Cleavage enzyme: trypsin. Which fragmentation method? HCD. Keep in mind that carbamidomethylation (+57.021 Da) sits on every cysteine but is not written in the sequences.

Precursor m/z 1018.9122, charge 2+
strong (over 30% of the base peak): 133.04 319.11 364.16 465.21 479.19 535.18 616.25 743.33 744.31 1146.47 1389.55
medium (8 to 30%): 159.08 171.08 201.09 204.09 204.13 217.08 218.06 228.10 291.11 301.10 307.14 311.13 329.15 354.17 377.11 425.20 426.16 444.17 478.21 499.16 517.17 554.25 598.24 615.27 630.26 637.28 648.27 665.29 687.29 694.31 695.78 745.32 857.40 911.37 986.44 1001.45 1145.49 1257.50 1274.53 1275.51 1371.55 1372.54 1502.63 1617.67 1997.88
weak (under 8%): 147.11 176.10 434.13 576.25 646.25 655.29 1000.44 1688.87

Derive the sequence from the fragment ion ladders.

For precursor m/z 1018.9122 and charge 2+: neutral mass 2035.810 Da.

From a start of water plus a proton (19.018), the y ions read from the C-terminal end:
y1 147.11: +128.09 = K
y2 204.13: +57.02 = G
y3 364.16: +160.03 = C(+57.02)
y4 479.19: +115.03 = maybe D
y5 616.25: +137.06 = H
y6 687.29: +71.04 = A
y7 744.31: +57.02 = G
y8 857.40: +113.09 = L/I
y9 986.44: +129.04 = E
y10 1146.47: +160.03 = C(+57.02)
y11 1275.51: +129.04 = E
y12 1389.55: +114.04 = N
y13 1502.63: +113.08 = L/I
y14 1617.67: +115.04 = D
From the final y ion to the full peptide (MH+): 419.15 = an open gap

Here is the b series, read from the N-terminus and starting from a proton (1.007):
b2 159.08: +158.07 = perhaps A + S, or G + T (order unknown)
b3 319.11: +160.03 = C(+57.02)
b5 535.18: +216.07 = perhaps D + T, or E + S (order unknown)
b6 648.27: +113.09 = L/I

b 319.11 plus y 1617.67 differs from the neutral mass plus two protons by 101.04 = T

The steps fix [158.07]CTDLNECELGAH[115.03]CGK, where a mass stands for residues that they leave open. Read L as L or I.

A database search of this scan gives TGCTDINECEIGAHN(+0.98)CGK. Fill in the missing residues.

TG weighs 158.069, for the gap of 158.07.
N(+0.98) weighs 115.027, for the gap of 115.03.
Peptide mass: 2035.803 Da (calculated).

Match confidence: very strong
Labelled peaks:
m/z 147.11: y1
m/z 204.13: y2
m/z 364.16: y3
m/z 479.19: y4
m/z 616.25: y5
m/z 687.29: y6
m/z 744.31: y7
m/z 857.40: y8
m/z 986.44: y9
m/z 1146.47: y10
m/z 1275.51: y11
m/z 1389.55: y12
m/z 1502.63: y13
m/z 1617.67: y14
m/z 159.08: b2
m/z 319.11: b3
m/z 535.18: b5
m/z 648.27: b6
m/z 1257.50: y11-H2O
m/z 1371.55: y12-H2O
m/z 1372.54: y12-NH3
m/z 301.10: b3-H2O
m/z 517.17: b5-H2O
m/z 630.26: b6-H2O
m/z 291.11: a3
m/z 217.08: int TD
m/z 218.06: int GC
m/z 377.11: int CTD
m/z 434.13: int GCTD
m/z 133.04: Imm-C(cam)